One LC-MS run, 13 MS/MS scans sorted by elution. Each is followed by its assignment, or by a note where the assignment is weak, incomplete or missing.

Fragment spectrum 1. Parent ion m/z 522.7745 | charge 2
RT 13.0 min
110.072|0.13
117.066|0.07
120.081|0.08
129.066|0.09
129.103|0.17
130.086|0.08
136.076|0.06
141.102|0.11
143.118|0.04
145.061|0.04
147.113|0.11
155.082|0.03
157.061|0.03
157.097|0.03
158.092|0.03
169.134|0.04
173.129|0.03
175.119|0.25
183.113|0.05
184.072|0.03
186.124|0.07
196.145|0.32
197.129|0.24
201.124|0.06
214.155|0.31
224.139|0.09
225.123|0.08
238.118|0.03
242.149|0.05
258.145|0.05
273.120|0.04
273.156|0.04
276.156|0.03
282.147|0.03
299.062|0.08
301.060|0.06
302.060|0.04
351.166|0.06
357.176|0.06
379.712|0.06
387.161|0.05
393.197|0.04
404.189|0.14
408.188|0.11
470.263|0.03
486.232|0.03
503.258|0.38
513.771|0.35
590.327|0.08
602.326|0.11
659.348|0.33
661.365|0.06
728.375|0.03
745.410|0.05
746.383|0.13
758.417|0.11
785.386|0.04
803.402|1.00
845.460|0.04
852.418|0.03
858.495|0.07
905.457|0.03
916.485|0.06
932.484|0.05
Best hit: QIGSGVVNDR
Est. probability: 0.99
Fragment ions:
y1	175.119
y3	404.189
y4	503.258
y5	602.326
y6	659.348
y7	746.383
y8	803.402
y9	916.485
b2	242.149
y1-NH3	158.092
y2-NH3	273.120
y3-NH3	387.161
y4-NH3	486.232
y7-H2O	728.375
y8-H2O	785.386
y8-H2O 2+	393.197
b2-H2O	224.139
b2-NH3	225.123
b3-NH3	282.147
b9-H2O	852.418
a2	214.155
precursor-H2O 2+	513.771
int GS-CO	117.066
int GV-CO	129.103
int GS	145.061
int GV	157.097
int IGS	258.145

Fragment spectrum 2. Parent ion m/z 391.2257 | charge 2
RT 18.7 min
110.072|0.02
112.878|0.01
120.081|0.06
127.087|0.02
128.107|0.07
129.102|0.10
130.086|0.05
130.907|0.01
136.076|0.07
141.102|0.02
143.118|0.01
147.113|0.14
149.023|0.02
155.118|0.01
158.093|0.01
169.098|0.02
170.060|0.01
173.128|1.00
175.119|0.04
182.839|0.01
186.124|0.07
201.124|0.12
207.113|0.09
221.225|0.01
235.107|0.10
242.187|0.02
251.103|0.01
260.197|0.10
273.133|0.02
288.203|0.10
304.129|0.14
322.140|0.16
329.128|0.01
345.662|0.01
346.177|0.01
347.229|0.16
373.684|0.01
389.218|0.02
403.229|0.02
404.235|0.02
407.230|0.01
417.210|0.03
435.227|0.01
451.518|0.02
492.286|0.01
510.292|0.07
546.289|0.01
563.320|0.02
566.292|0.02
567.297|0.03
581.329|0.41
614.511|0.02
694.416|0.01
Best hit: SIAYSLK
Est. probability: 0.99
Fragment ions:
y1	147.113
y2	260.197
y3	347.229
y4	510.292
y5	581.329
y6	694.416
b2	201.124
b4	435.227
y1-H2O	129.102
y1-NH3	130.086
y2-H2O	242.187
y4-H2O	492.286
y5-H2O	563.320
b4-H2O	417.210
a2	173.128
a4	407.230
int AY-CO	207.113
int AY	235.107
int YS	251.103
int AYS-H2O	304.129
int AYS	322.140
Imm-Y	136.076

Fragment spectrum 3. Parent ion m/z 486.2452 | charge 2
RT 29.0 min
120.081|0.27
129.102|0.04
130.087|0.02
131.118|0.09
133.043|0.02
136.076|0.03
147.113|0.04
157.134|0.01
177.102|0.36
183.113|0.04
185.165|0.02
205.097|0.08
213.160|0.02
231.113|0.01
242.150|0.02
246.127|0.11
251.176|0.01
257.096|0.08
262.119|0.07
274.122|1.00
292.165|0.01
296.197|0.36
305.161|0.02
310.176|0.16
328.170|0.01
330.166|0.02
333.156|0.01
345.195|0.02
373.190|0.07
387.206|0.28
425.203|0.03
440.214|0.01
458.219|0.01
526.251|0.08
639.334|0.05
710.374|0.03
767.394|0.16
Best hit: GFGAITDYK
Est. probability: 0.99
Fragment ions:
y1	147.113
y2	310.176
y3	425.203
y4	526.251
y5	639.334
y6	710.374
y7	767.394
b2	205.097
b3	262.119
b4	333.156
y1-H2O	129.102
y1-NH3	130.087
y2-H2O	292.165
a2	177.102
a4	305.161
int GAI	242.150
int ITD	330.166
Imm-F	120.081
Imm-Y	136.076

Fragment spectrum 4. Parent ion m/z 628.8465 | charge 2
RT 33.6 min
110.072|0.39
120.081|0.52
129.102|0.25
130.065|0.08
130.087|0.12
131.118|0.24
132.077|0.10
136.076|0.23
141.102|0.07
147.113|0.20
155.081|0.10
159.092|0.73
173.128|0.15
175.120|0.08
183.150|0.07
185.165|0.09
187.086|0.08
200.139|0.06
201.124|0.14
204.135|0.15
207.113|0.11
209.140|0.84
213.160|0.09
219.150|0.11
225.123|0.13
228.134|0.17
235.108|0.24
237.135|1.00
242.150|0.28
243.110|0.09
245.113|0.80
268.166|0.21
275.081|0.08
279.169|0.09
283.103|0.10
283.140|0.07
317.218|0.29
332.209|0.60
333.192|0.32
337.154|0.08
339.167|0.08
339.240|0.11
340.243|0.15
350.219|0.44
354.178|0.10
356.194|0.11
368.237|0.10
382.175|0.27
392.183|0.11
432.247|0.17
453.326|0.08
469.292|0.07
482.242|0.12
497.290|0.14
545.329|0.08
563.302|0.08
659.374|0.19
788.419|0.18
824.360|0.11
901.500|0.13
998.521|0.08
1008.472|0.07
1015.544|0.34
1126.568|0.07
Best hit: IQNLENLD[+57.0215]LK
Est. probability: 0.25
Fragment ions:
y1	147.113
y3	432.247
y4	545.329
y5	659.374
y6	788.419
y7	901.500
y8	1015.544
b2	242.150
b3	356.194
y1-H2O	129.102
y1-NH3	130.087
y8-NH3	998.521
y9-NH3	1126.568
y9-H2O 2+	563.302
b2-NH3	225.123
b3-NH3	339.167

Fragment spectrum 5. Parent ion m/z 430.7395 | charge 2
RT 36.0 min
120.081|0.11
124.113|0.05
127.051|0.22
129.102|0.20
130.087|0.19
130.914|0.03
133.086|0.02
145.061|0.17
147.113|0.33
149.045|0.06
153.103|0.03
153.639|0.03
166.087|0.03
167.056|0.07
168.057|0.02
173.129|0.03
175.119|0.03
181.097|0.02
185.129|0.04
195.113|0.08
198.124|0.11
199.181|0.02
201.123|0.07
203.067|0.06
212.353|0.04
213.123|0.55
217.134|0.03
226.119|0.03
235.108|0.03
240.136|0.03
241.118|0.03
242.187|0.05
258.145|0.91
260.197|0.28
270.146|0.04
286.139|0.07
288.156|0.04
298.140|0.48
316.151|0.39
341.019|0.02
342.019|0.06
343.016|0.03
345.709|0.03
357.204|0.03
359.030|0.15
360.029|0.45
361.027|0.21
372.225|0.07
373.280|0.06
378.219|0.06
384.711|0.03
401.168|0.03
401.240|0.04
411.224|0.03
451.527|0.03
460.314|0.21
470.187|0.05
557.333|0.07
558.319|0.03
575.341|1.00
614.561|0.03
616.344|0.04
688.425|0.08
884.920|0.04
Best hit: [+57.0215]-DIDSLIK
Est. probability: 0.45
Not ruled out: D[+57.0215]IDSLIK, 0.45
Localization is not certain.
Fragment ions (best match):
y1	147.113
y2	260.197
y3	373.280
y4	460.314
y5	575.341
y6	688.425
b2	286.139
b3	401.168
y1-H2O	129.102
y1-NH3	130.087
y2-H2O	242.187
y5-H2O	557.333
y5-NH3	558.319
b4-H2O	470.187
a1	145.061
a2	258.145
int SL-CO	173.129
int SL	201.123
int DS	203.067
int IDS-H2O	298.140
int IDS	316.151

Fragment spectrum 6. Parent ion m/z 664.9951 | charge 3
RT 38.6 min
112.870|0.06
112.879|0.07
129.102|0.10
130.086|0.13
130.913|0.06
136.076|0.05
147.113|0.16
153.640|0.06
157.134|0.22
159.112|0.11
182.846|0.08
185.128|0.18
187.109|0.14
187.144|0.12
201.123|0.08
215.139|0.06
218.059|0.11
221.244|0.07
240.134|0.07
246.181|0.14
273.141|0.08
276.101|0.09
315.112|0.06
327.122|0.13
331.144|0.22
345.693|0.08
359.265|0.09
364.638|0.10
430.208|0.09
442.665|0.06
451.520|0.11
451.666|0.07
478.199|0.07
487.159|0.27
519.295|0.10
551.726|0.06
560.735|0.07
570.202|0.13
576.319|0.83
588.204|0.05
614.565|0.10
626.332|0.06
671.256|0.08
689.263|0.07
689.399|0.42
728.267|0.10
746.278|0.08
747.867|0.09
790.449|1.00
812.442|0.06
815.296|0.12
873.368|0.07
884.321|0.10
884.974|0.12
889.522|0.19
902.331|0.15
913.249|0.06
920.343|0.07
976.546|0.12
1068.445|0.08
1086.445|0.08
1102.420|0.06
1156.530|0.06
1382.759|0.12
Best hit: LAPGC[+57.0215]GDTTGSSVTLGC[+57.0215]LVK
Est. probability: 0.99
Fragment ions:
y1	147.113
y2	246.181
y3	359.265
y4	519.295
y5	576.319
y6	689.399
y7	790.449
y8	889.522
y9	976.546
y15 2+	747.867
b2	185.128
b9	873.368
y1-H2O	129.102
y1-NH3	130.086
b12-H2O	1086.445
a2	157.134
int SV-CO	159.112
int SV	187.109
int TL-CO	187.144
int VT	201.123
int TL	215.139
int GC[+57.0215]	218.059
int PGC[+57.0215]	315.112
int LGC[+57.0215]	331.144
int GC[+57.0215]LV	430.208
int PGC[+57.0215]GD	487.159
int PGC[+57.0215]GDT	588.204

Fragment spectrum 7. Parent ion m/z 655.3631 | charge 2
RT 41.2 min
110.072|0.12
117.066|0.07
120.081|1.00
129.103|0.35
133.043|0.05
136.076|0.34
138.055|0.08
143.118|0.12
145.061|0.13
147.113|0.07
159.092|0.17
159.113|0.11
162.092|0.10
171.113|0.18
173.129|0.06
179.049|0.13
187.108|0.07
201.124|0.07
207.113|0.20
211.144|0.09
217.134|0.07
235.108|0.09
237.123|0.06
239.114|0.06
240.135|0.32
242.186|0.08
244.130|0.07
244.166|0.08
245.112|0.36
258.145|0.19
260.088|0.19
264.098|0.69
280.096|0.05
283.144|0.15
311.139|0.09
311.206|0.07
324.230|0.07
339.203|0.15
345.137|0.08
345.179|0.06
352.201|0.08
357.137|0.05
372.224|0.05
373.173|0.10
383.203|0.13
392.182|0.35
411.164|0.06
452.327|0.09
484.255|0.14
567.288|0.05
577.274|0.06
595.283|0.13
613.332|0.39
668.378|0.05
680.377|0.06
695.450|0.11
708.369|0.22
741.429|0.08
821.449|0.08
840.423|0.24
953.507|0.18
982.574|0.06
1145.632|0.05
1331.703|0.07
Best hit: VASVIGDAITHIN
Est. probability: 0.90
Fragment ions:
y3	383.203
y4	484.255
y6	668.378
y8	840.423
y9	953.507
b2	171.113
b3	258.145
b3-H2O	240.135
b4-H2O	339.203
a2	143.118
Imm-H	110.072

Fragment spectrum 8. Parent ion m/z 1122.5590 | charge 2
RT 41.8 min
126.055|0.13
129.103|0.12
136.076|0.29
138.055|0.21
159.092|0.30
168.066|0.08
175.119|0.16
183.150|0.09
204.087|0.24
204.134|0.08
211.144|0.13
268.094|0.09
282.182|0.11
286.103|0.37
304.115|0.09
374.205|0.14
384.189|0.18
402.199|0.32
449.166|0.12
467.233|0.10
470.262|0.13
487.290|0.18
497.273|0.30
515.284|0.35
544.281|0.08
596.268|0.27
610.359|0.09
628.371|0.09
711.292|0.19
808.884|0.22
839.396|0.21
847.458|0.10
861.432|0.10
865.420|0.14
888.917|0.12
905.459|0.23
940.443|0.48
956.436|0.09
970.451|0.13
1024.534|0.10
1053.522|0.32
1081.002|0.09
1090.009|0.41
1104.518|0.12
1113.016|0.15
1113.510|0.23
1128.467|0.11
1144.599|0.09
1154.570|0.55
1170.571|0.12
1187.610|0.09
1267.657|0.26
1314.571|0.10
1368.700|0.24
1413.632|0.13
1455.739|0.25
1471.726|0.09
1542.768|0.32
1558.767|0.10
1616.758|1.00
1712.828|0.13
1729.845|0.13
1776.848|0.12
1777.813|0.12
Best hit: SGSGLIIPNQWEDDKDSVVGK
Est. probability: 0.90
Fragment ions:
y2	204.134
y8	847.458
y14	1616.758
y14 2+	808.884
y15	1729.845
y15 2+	865.420
b5	402.199
b6	515.284
b7	628.371
y1-H2O	129.103
y15-NH3	1712.828
b5-H2O	384.189
b6-H2O	497.273
b7-H2O	610.359
a5	374.205
a6	487.290
Imm-W	159.092

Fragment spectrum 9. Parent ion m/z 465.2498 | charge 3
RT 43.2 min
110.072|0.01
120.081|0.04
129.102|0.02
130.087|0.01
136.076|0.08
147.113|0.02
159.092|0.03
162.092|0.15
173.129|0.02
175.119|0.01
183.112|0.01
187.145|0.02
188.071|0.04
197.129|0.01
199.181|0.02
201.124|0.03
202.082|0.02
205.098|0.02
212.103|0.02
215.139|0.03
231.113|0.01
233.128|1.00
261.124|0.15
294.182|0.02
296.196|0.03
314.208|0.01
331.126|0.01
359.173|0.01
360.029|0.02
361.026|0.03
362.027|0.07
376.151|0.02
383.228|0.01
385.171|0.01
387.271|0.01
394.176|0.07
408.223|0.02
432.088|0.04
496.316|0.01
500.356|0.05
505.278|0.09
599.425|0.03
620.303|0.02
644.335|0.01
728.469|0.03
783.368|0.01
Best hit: VTLISPYDPNFK
Est. probability: 0.99
Fragment ions:
y1	147.113
y2	294.182
y3	408.223
y4	505.278
y5	620.303
y6	783.368
b2	201.124
b3	314.208
y1-H2O	129.102
y1-NH3	130.087
b2-H2O	183.112
b3-H2O	296.196
b5-H2O	496.316
a2	173.129
Imm-F	120.081
Imm-Y	136.076

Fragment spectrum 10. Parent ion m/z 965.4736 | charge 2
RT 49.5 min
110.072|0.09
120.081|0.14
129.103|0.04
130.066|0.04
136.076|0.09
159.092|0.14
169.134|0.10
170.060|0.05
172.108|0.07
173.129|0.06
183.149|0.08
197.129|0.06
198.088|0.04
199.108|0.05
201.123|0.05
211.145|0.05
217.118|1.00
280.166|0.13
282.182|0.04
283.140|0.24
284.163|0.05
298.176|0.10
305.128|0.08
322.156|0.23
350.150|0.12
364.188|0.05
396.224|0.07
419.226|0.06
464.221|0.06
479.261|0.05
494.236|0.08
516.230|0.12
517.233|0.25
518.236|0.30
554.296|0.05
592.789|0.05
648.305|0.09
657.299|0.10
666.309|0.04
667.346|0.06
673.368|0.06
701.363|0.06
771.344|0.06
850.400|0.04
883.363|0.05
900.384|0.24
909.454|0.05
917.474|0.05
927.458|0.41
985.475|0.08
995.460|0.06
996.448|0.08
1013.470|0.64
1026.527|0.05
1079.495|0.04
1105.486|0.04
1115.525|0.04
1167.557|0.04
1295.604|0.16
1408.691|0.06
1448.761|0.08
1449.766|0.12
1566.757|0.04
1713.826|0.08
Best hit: YGADIHNELPGQITGFPT
Est. probability: 0.99
Fragment ions:
y2	217.118
y3	364.188
y9	917.474
b6	657.299
b7	771.344
b8	900.384
b9	1013.470
b12	1295.604
b12 2+	648.305
b13	1408.691
b15	1566.757
b16	1713.826
y2-H2O	199.108
b8-NH3	883.363
b9-H2O	995.460
b9-NH3	996.448
a9	985.475
int LP-CO	183.149
int LP	211.145
int PGQ	283.140
int LPGQ	396.224
int IHNE	494.236
int PGQITG	554.296
Imm-H	110.072
Imm-F	120.081
Imm-Y	136.076

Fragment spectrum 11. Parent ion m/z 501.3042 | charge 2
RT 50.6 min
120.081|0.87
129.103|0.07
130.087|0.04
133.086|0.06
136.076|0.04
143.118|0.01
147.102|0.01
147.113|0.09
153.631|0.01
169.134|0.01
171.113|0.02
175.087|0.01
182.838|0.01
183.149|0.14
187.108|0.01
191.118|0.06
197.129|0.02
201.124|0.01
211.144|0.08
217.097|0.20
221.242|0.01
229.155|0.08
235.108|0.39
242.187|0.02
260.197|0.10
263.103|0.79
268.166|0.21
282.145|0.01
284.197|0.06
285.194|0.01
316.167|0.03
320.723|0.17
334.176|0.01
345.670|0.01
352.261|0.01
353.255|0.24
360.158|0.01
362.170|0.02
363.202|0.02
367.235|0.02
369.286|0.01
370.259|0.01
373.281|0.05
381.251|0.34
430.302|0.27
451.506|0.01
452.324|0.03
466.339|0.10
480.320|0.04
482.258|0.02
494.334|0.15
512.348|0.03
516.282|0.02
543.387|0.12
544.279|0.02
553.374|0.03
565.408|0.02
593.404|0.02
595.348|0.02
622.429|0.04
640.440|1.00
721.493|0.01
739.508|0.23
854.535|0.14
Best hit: FN[+0.9840]VPIGLLK
Est. probability: 0.99
Fragment ions:
y1	147.113
y2	260.197
y3	373.281
y4	430.302
y5	543.387
y6	640.440
y6 2+	320.723
y7	739.508
y7 2+	370.259
y8	854.535
b2	263.103
b3	362.170
y1-H2O	129.103
y1-NH3	130.087
y2-H2O	242.187
a2	235.108
a3	334.176
int IG-CO	143.118
int VP-CO	169.134
int IG	171.113
int PI-CO	183.149
int VP	197.129
int PI	211.144
int PIG	268.166
int IGL	284.197
int VPIG	367.235
int PIGL	381.251
int PIGLL	494.334
Imm-F	120.081

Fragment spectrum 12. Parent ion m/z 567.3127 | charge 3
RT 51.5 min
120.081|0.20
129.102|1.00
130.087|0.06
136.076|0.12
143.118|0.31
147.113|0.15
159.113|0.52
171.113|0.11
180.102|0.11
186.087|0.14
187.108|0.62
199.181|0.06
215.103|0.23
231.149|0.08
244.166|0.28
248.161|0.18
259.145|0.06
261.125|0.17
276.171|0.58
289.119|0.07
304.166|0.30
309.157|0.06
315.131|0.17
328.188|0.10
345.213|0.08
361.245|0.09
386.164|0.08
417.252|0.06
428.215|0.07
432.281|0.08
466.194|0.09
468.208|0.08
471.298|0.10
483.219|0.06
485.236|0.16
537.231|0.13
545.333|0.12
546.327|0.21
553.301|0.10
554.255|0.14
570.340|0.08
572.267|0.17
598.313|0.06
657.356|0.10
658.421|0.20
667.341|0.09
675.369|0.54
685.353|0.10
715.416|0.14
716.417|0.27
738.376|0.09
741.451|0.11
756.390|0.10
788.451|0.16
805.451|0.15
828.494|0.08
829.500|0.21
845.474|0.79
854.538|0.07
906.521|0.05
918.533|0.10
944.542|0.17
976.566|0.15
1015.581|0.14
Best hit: SVGQEAIAVGIENAITK
Est. probability: 0.99
Fragment ions:
y1	147.113
y2	248.161
y3	361.245
y4	432.281
y5	546.327
y6	675.369
y7	788.451
y8	845.474
y9	944.542
y10	1015.581
b2	187.108
b6	572.267
b7	685.353
b8	756.390
y1-H2O	129.102
y1-NH3	130.087
y6-H2O	657.356
b5-H2O	483.219
b6-H2O	554.255
b7-H2O	667.341
b8-H2O	738.376
a2	159.113
int GQE	315.131
int IENA	428.215

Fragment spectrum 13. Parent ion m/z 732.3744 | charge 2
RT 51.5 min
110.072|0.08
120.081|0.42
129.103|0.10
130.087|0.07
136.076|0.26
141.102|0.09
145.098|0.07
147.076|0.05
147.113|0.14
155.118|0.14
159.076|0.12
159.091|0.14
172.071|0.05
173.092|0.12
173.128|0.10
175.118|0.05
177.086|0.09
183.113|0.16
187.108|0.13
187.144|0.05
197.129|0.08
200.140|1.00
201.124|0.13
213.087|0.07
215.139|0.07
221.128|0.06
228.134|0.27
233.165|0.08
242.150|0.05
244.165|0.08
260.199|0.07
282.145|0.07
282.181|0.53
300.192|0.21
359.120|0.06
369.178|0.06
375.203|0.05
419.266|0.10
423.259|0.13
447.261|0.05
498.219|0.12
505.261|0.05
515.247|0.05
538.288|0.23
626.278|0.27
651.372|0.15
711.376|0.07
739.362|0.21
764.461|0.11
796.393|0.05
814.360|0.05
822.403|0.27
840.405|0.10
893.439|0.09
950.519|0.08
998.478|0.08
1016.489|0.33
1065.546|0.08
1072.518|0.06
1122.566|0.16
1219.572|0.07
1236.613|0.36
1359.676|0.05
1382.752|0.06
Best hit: NINGDE[+57.0215]LIDYLK
Est. probability: 0.70
Fragment ions:
y1	147.113
y2	260.199
y3	423.259
y4	538.288
y5	651.372
y6	764.461
y7	950.519
y8	1065.546
y9	1122.566
y10	1236.613
b2	228.134
y1-H2O	129.103
y1-NH3	130.087
y10-NH3	1219.572
a2	200.140
int GDE[+57.0215]	359.120
Imm-Y	136.076

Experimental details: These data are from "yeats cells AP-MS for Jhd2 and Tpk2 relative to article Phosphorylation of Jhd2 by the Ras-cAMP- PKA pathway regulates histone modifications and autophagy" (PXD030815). Sample origin: Saccharomyces cerevisiae. The study asks how glucose availability, via the Ras-cAMP-PKA pathway, regulates histone H3K4 trimethylation through phosphorylation of the demethylase Jhd2 by the PKA subunit Tpk2. Affinity purification-mass spectrometry of tagged Jhd2 and Tpk2 from yeast was used to find interacting proteins and to map Jhd2 phosphorylation sites (S321, S340). Yeast grown in YPD to OD600 1.0; bead-beater lysis; anti-FLAG or IgG bead pull-down of tagged bait; on-bead reduction, alkylation, trypsin digestion; C18 desalting; nanoLC (PepMap C18, 70 min gradient) on Q Exactive HF, DDA; Proteome Discoverer search with phosphosites. Conditions of this sample: material: affinity-purified protein complexes from cell lysate; medium: YPD rich medium; time: grown to OD600 1.0; extract: anti-FLAG or IgG bead affinity purification, on-bead trypsin digest. The digest was prepared with trypsin. Peptides were fragmented with HCD and the spectra were recorded on Q Exactive HF.